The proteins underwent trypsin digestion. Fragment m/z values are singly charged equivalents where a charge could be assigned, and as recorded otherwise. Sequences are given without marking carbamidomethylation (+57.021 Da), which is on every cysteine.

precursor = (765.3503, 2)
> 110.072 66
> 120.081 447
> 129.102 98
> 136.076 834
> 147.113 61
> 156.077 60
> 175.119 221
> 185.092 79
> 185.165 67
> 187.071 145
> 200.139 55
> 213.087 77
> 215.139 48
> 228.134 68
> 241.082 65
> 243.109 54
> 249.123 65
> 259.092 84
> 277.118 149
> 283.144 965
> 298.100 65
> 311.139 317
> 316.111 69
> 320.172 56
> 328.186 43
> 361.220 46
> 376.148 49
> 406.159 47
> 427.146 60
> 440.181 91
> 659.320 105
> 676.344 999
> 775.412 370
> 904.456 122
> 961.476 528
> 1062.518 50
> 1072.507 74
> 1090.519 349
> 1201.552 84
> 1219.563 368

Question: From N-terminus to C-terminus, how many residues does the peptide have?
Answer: It contains 13 residues.

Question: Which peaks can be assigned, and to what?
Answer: [(676.344, "y6"), (283.144, "a2"), (136.076, "immonium Y"), (961.476, "y9"), (120.081, "immonium F"), (775.412, "y7"), (1219.563, "y11"), (1090.519, "y10"), (311.139, "b2"), (175.119, "y1"), (277.118, "internal FE"), (187.071, "internal EG"), (904.456, "y8"), (659.320, "y6-NH3"), (440.181, "b3"), (1201.552, "y11-H2O"), (259.092, "internal EE"), (185.092, "internal PS"), (1072.507, "y10-H2O"), (316.111, "internal EEG"), (249.123, "internal FE-CO"), (241.082, "internal EE-H2O"), (406.159, "internal FEE"), (361.220, "y3")]

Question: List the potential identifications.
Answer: YFEEGEVPSMSVR, probability 99%

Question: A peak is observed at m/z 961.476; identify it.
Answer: The peak at m/z 961.476 is the ion y9, which here means the last 9 residues (GEVPSMSVR), charge 1+.

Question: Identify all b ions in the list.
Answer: b2 and b3.

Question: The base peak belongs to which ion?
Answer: The peak at m/z 676.344 is the ion y6, which here means the last 6 residues (PSMSVR), charge 1+.

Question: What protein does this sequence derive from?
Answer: Interferon-related developmental regulator 1 isoform X1 (LOC118280524, A0A2H1V9B4, Spodoptera frugiperda), residues 416 to 428.